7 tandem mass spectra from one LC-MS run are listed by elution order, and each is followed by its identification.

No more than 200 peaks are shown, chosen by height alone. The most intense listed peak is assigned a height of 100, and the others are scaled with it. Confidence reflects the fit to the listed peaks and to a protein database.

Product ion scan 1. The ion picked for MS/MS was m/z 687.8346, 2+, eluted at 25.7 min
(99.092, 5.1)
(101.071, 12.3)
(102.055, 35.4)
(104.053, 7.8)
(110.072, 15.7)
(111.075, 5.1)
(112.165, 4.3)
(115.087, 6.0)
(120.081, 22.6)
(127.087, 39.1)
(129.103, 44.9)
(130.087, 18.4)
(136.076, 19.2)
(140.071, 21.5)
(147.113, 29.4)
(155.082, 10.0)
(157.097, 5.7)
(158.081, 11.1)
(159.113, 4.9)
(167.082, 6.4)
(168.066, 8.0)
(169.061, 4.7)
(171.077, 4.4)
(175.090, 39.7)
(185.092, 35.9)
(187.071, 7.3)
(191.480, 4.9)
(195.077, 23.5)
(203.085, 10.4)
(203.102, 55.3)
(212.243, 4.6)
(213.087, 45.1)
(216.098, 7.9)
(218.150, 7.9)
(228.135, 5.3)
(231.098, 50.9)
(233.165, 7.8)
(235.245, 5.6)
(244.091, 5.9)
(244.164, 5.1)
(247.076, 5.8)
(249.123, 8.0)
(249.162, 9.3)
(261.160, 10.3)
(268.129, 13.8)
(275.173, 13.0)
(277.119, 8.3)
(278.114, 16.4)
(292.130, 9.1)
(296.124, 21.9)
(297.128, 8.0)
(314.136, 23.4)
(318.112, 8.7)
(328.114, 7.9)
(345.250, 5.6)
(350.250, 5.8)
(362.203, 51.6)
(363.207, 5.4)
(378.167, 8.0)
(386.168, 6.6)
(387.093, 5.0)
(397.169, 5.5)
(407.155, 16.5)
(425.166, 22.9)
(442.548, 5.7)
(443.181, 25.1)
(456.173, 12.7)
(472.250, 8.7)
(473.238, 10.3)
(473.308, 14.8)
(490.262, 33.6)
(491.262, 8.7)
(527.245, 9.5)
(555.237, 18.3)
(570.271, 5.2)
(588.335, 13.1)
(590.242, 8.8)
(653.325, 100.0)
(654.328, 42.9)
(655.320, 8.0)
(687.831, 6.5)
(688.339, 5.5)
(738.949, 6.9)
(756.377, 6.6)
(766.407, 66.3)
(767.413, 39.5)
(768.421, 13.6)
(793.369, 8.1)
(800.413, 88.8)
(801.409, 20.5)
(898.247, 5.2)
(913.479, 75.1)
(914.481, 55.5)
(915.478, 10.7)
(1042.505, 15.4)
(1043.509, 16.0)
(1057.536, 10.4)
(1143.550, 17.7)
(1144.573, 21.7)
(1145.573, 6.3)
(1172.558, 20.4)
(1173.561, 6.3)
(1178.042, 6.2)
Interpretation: ETTEFLYQSGAK isolated at M+1
Estimated probability: 0.99
Other possibilities: none
Mods: none
Elemental formula: C61H92N14O22
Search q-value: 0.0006
Source protein: Amidophosphoribosyltransferase (ANACAC_02237, B0MFY7)
Residues the ladder does not order: E1-T2, T3-E4
Matched peaks:
y6	653.325
y8	913.479
y7	766.407
y8 iso1	914.481
a2	203.102
y4	362.203
b2	231.098
b2-H2O	213.087
y1-H2O	129.103
y6 iso1	654.328
y7 iso1	767.413
a1	102.055
y5	490.262
y1	147.113
b4-H2O	443.181
b3-H2O	314.136
imm(F)	120.081
imm(Y)	136.076
y1-NH3	130.087
y7 iso2	768.421
y3	275.173
imm(Q)	101.071
y8 iso2	915.478
y5-NH3	473.238
internal-FL	261.160
internal-YQ	292.130
b5-H2O	590.242
y5-H2O	472.250
y5 iso1	491.262
internal-EF	277.119
internal-EF-CO	249.123
internal-TEF	378.167
internal-QS	216.098
y2	218.150
internal-FL-CO	233.165
y4 iso1	363.207

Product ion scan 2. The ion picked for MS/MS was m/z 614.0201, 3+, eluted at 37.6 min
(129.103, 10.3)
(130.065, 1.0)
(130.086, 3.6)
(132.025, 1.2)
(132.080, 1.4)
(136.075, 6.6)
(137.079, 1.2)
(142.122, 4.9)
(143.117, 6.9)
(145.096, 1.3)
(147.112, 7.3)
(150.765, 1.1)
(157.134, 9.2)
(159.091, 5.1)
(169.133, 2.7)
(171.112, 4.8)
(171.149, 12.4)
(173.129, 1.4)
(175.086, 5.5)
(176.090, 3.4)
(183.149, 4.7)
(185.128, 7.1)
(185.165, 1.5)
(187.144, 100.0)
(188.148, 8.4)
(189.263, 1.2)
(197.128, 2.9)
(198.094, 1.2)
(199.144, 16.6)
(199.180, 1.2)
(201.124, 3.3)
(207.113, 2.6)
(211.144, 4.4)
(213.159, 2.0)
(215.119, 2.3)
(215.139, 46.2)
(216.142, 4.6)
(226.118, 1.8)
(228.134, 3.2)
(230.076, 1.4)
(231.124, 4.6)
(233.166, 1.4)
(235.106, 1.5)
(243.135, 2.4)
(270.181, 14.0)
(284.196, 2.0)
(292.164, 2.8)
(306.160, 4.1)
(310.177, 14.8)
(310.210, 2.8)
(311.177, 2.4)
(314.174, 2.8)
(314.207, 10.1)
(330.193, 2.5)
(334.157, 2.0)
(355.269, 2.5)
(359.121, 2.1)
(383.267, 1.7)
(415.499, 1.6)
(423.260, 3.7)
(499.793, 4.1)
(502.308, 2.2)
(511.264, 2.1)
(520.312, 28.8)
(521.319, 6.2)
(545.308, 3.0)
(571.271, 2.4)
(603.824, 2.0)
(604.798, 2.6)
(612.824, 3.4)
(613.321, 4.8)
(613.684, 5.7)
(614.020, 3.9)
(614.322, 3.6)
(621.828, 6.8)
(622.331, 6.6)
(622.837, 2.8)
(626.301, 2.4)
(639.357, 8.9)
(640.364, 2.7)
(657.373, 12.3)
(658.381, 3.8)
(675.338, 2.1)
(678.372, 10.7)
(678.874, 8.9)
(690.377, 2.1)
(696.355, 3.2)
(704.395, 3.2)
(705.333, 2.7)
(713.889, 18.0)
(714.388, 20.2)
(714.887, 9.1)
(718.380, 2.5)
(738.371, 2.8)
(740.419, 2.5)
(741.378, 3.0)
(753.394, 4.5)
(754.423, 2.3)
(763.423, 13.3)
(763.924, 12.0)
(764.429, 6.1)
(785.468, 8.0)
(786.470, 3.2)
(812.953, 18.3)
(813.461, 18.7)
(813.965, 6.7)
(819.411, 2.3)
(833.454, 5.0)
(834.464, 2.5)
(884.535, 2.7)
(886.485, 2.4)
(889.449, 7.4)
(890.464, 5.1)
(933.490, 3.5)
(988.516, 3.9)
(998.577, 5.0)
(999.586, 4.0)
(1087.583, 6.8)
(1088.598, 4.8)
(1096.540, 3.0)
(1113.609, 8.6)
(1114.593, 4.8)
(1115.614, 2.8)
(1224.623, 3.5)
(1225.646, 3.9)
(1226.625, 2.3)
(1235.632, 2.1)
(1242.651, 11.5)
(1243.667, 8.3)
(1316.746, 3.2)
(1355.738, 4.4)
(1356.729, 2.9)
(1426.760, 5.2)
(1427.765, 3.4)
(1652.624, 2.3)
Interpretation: TIVVAIEDNVKHPLYK isolated at M+1
Estimated probability: 0.99
Other possibilities: none
Mods: none
Elemental formula: C85H139N21O24
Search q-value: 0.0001
Source protein: Small ribosomal subunit protein uS17 (rpsQ, B0MGU6)
Residues the ladder does not order: T1-I2
Matched peaks:
a2	187.144
b2	215.139
y4	520.312
y12^2 iso1	714.388
y14^2 iso1	813.461
y14^2	812.953
y12^2	713.889
internal-VV	199.144
y2	310.177
internal-VVA	270.181
y13^2	763.423
internal-VV-CO	171.149
y5	657.373
y13^2 iso1	763.924
y10	1242.651
y11^2	678.372
y1-H2O	129.103
b3	314.207
internal-AI-CO	157.134
y12^2 iso2	714.887
y11^2 iso1	678.874
y9	1113.609
a2 iso1	188.148
y6	785.468
y1	147.112
internal-AI	185.128
internal-VA-CO	143.117
y10^2	621.828
y14^2 iso2	813.965
y10^2 iso1	622.331
imm(Y)	136.075
y4 iso1	521.319
y13^2 iso2	764.429
precursor^3	613.684
y12	1426.760
y8	998.577
internal-VA	171.112
internal-PL-CO	183.149
b2 iso1	216.142
internal-PL	211.144
y11	1355.738
y8^2	499.793
y8 iso1	999.586
precursor^3 iso1	614.020
y5 iso1	658.381
y3	423.260
y1-NH3	130.086
y12 iso1	1427.765
y6 iso1	786.470
b2-H2O	197.128
y2-H2O	292.164
y10^2 iso2	622.837
y7	884.535
y2 iso1	311.177
internal-IE	243.135
y13-H2O^2	754.423
internal-HPLY	511.264
internal-EDN	359.121
internal-VAI	284.196
internal-IV	213.159
internal-IVVA	383.267
internal-IV-CO	185.165
internal-DN	230.076
imm(Y) iso1	137.079

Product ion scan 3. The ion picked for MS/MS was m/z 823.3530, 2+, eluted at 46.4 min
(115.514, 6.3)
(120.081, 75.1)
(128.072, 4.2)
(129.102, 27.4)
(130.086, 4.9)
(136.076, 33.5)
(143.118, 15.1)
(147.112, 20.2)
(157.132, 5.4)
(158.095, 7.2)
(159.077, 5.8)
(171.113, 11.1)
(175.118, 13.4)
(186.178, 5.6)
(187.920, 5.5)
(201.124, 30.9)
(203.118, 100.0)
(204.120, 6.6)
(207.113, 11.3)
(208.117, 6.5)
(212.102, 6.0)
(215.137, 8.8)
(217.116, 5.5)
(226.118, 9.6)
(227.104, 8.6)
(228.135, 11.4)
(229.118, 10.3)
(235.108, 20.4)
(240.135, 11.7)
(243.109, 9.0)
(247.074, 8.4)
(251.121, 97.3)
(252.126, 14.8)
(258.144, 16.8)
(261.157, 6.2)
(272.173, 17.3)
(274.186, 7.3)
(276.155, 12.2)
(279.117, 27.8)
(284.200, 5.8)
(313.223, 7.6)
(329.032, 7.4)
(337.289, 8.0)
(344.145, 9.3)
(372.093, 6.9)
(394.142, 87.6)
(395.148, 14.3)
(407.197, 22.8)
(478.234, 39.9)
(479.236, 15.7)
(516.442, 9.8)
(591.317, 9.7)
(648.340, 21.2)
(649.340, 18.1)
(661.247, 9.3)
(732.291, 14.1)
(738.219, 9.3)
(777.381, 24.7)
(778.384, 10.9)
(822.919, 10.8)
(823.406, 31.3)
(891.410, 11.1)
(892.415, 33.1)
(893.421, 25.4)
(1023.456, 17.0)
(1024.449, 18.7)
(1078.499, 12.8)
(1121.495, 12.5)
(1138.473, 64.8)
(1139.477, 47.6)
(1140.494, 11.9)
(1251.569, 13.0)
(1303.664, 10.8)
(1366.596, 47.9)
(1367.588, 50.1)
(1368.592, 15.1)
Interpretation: FMDIDMDEGLAMEK isolated at M+1
Estimated probability: 0.99
Other possibilities: none
Mods: none
Elemental formula: C69H109N15O25S3
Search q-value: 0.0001
Source protein: ATP-dependent 6-phosphofructokinase (pfkA, B0MAK6)
Residues the ladder does not order: F1-M2
Matched peaks:
a2	251.121
b3	394.142
imm(F)	120.081
y10	1138.473
y12 iso1	1367.588
y12	1366.596
y10 iso1	1139.477
y4	478.234
y8	892.415
internal-DI-CO	201.124
b2	279.117
y1-H2O	129.102
y8 iso1	893.421
y7	777.381
y3	407.197
y6	648.340
y1	147.112
y6 iso1	649.340
y9	1023.456
y2-H2O	258.144
y4 iso1	479.236
y12 iso2	1368.592
internal-GL-CO	143.118
a2 iso1	252.126
b3 iso1	395.148
y11	1251.569
y2	276.155
internal-GL	171.113
y7 iso1	778.384
internal-DI	229.118
y5	591.317
internal-DID	344.145
internal-MD	247.074
y1-NH3	130.086

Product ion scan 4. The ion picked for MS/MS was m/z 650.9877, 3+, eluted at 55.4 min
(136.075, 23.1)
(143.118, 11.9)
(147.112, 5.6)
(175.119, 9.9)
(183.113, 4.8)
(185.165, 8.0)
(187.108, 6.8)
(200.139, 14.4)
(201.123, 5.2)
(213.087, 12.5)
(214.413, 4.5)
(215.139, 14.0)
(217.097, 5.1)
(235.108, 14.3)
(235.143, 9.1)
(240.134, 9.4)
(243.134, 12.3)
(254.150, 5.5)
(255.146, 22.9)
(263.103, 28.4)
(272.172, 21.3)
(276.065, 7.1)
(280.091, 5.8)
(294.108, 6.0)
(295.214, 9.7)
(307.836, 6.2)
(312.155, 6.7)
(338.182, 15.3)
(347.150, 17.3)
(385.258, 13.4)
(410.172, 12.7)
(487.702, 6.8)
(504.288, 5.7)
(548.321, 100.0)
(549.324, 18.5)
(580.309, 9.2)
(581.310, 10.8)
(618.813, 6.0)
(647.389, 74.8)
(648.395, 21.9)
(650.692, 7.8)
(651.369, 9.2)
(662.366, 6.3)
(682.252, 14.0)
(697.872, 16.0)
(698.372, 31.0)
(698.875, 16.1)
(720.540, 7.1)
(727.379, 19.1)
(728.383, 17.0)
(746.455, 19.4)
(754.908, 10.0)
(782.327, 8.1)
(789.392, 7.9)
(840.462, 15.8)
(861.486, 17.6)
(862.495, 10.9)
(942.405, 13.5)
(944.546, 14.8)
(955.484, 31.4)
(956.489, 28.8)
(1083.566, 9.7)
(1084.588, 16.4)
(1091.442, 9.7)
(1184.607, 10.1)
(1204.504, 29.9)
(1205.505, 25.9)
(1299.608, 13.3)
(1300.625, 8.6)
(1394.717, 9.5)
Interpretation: FDFLKDYC[+57.0215]DVVYLPR isolated at M+1
Estimated probability: 0.99
Other possibilities: none
Mods: carbamidomethylation on C8
Elemental formula: C92H132N20O25S
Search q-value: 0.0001
Source protein: Glycerol-3-phosphate cytidylyltransferase (tagD, B0M984)
Residues the ladder does not order: F1-D2, L4-K5, D6-C8
Matched peaks:
y4	548.321
y5	647.389
b9	1204.504
b2	263.103
b9 iso1	1205.505
imm(Y)	136.075
y2-NH3	255.146
y5 iso1	648.395
y2	272.172
y6	746.455
y4 iso1	549.324
y7	861.486
a2	235.108
y3	385.258
y10	1299.608
b3	410.172
y7 iso1	862.495
y1	175.119
internal-C[+57.0215]D	276.065

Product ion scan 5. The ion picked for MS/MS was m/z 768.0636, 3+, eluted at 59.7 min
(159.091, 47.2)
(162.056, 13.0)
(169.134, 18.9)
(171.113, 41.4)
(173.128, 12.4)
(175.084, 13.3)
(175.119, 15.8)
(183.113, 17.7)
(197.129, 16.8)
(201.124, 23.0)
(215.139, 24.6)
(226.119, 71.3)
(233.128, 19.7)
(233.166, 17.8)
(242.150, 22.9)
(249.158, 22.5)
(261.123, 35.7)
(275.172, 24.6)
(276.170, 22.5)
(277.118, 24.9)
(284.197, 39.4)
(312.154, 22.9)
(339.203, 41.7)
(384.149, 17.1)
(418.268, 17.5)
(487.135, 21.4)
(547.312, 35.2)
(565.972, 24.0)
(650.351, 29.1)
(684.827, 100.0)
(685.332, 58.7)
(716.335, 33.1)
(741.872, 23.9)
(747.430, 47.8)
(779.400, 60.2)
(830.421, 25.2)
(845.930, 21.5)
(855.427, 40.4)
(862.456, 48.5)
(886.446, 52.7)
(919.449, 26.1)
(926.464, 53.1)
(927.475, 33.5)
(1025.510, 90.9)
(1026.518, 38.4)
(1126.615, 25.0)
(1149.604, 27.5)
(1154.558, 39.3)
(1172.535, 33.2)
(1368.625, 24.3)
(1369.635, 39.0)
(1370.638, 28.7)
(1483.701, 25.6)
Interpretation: GILYFPQINTEYDSIEGTIK isolated at M+1
Estimated probability: 0.99
Other possibilities: none
Mods: none
Elemental formula: C106H161N23O34
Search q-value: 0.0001
Source protein: Hsp90 protein (ANACAC_01070, B0MBQ0)
Residues the ladder does not order: G1-I2, Y4-Q7, N9-T10, S14-I15, G17-K20
Matched peaks:
y9	1025.510
y8	862.456
y7	747.430
internal-PQI	339.203
b2	171.113
b3	284.197
y10	1154.558
y12	1369.635
y9 iso1	1026.518
y5	547.312
y12 iso1	1370.638
y16-NH3^2	919.449
y13^2	741.872
y4-NH3^2	201.124
y15-NH3^2	845.930
y4	418.268

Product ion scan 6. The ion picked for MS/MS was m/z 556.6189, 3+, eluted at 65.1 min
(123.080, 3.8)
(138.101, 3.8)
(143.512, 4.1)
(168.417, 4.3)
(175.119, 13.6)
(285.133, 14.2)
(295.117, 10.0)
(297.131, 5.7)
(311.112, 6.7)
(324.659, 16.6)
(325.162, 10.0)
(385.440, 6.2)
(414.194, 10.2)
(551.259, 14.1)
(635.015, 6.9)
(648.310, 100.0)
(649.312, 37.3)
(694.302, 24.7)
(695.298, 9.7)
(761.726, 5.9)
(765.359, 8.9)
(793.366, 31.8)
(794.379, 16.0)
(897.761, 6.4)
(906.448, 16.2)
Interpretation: HFFFDVLIPNFDR isolated at M+1
Estimated probability: 0.99
Other possibilities: none
Mods: none
Elemental formula: C82H111N19O19
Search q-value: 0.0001
Source protein: Glucose-1-phosphate adenylyltransferase, GlgD subunit (glgD, B0M9V9)
Residues the ladder does not order: H1-F2, F3-D5, N10-D12
Matched peaks:
y5	648.310
y5 iso1	649.312
b6	793.366
b5	694.302
y5^2	324.659
b7	906.448
b2	285.133
y4	551.259
y1	175.119
b3-H2O	414.194
y5^2 iso1	325.162

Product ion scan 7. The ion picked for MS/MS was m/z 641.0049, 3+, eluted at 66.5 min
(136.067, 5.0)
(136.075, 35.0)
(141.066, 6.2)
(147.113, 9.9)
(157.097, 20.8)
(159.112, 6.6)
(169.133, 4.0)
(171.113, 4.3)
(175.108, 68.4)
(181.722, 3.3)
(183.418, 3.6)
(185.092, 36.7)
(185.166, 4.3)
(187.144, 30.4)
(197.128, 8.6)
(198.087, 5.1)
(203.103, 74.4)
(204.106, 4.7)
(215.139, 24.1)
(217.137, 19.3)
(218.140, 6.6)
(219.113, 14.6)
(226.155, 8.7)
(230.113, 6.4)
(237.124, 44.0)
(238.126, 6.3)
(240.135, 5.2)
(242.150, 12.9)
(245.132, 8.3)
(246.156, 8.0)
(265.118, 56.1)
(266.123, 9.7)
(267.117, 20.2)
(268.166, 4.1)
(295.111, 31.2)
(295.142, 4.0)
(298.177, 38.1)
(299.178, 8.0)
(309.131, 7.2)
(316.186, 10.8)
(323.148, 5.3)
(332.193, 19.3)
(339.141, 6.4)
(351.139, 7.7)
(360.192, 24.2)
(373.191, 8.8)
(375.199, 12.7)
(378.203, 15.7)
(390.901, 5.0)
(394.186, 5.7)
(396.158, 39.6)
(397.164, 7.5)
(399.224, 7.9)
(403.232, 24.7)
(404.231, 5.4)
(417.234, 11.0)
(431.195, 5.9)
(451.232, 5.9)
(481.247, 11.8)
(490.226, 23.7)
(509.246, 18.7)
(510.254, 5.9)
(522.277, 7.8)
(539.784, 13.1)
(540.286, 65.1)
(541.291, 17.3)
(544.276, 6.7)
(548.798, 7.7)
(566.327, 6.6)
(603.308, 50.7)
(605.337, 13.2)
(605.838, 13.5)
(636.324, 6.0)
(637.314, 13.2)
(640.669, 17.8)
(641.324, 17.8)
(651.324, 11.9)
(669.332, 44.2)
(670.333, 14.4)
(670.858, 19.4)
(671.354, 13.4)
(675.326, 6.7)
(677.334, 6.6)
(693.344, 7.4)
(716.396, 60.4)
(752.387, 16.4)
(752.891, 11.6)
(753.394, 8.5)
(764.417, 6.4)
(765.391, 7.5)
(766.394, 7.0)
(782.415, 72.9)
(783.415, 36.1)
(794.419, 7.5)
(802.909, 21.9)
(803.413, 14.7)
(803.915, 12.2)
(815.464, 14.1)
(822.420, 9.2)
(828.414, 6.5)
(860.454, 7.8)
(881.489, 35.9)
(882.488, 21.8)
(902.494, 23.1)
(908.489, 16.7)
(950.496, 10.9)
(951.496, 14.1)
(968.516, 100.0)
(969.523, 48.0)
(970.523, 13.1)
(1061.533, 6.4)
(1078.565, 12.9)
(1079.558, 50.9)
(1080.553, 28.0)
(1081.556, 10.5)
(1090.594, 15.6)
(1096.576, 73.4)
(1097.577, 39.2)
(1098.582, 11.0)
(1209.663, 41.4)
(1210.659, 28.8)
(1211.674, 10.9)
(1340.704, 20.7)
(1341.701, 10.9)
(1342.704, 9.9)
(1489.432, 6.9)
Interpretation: TTITYMIQSVLEHAGQK isolated at M+1
Estimated probability: 0.99
Other possibilities: none
Mods: none
Elemental formula: C84H138N22O27S
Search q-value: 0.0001
Source protein: UDP-N-acetylmuramoyl-L-alanyl-D-glutamate--2,6-diaminopimelate ligase (murE, B0ME97)
Residues the ladder does not order: G15-Q16
Matched peaks:
y9	968.516
b2	203.103
y10	1096.576
y7	782.415
a2	175.108
y5	540.286
internal-TY	265.118
y10-NH3	1079.558
y9 iso1	969.523
y6	669.332
internal-TY-CO	237.124
y11	1209.663
internal-TYM	396.158
y10 iso1	1097.577
b3-H2O	298.177
b2-H2O	185.092
y7 iso1	783.415
y8	881.489
imm(Y)	136.075
internal-YM	295.111
internal-TI-CO	187.144
y11 iso1	1210.659
y10-NH3 iso1	1080.553
y4	403.232
internal-ITY-H2O	360.192
internal-TI	215.139
y14^2	802.909
y8 iso1	882.488
y12	1340.704
internal-YM-CO	267.117
y12^2	670.858
internal-MI-CO	217.137
y3	332.193
internal-ITYM	509.246
precursor^3	640.669
y5 iso1	541.291
y13^2	752.387
internal-ITY	378.203
y14^2 iso1	803.413
y6 iso1	670.333
y9-NH3	951.496
y11^2 iso1	605.838
y12^2 iso1	671.354
y11^2	605.337
y10-H2O^2	539.784
y9 iso2	970.523
internal-IQ	242.150
y10-H2O	1078.565
y14^2 iso2	803.915
y6-H2O	651.324
y13^2 iso1	752.891
b4	417.234
y10 iso2	1098.582
y9-H2O	950.496
y12 iso1	1341.701
b3	316.186
y10-NH3 iso2	1081.556
y1	147.113
y12 iso2	1342.704
internal-HAG	266.123
internal-MIQ	373.191
internal-TI-H2O	197.128
y13^2 iso2	753.394
internal-MI	245.132
b3-H2O iso1	299.178
b4-H2O	399.224
y10^2	548.798
y7-NH3	765.391
internal-TYM iso1	397.164
y7-NH3 iso1	766.394
internal-MI-CO iso1	218.140
internal-TY-CO iso1	238.126
internal-ITYM iso1	510.254
internal-LEHA	451.232
internal-HAGQ	394.186
y4 iso1	404.231
b2 iso1	204.106

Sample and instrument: Organisms in this study: Anaerostipes caccae and Pseudoramibacter alactolyticus. Sample details: material: cells; time: mid-exponential phase. Digestion protease: trypsin. The instrument in this experiment was Q Exactive; ions were fragmented by HCD.